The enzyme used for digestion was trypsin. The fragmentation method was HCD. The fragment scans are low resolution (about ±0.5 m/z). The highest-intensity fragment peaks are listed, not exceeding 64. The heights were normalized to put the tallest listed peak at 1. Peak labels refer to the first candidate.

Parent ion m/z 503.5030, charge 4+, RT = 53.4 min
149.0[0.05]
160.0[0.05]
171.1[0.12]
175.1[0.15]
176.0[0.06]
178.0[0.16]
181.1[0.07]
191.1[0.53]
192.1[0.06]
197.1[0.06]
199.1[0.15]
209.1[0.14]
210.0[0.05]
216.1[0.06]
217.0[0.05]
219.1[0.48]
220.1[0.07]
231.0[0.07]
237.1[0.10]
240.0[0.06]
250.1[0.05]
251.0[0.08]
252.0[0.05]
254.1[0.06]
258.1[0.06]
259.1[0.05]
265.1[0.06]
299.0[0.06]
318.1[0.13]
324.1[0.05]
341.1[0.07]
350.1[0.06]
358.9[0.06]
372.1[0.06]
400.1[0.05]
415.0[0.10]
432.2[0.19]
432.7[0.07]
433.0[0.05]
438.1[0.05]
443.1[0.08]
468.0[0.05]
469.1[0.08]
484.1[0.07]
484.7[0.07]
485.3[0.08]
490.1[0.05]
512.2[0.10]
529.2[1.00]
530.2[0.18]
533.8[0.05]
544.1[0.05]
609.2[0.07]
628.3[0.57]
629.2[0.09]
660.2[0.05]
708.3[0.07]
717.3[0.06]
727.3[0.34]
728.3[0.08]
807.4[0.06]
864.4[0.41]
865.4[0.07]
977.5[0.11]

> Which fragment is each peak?
175.1 = y1, 432.2 = y3, 529.2 = y4, 265.1 = y4++, 628.3 = y5, 727.3 = y6, 864.4 = y7, 432.7 = y7++, 977.5 = y8, 219.1 = b2, 512.2 = y4-NH3, 191.1 = a2, 318.1 = b3 or y2-NH3, 530.2 = y4 M+1, 629.2 = y5 M+1, 728.3 = y6 M+1, 865.4 = y7 M+1

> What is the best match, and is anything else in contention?
AFVPTC[Carbamidomethyl]TEQIHVVPPC[Carbamidomethyl]R
Probability correct: 0.99

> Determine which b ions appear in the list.
b2.

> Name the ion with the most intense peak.
That peak, m/z 529.2, is y4: the last 4 residues (PPCR), charge 1+.

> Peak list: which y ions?
y1, y3, y4, y5, y6, y7 and y8.

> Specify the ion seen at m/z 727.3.
m/z 727.3 represents y6, namely the last 6 residues (VVPPCR), charge 1+.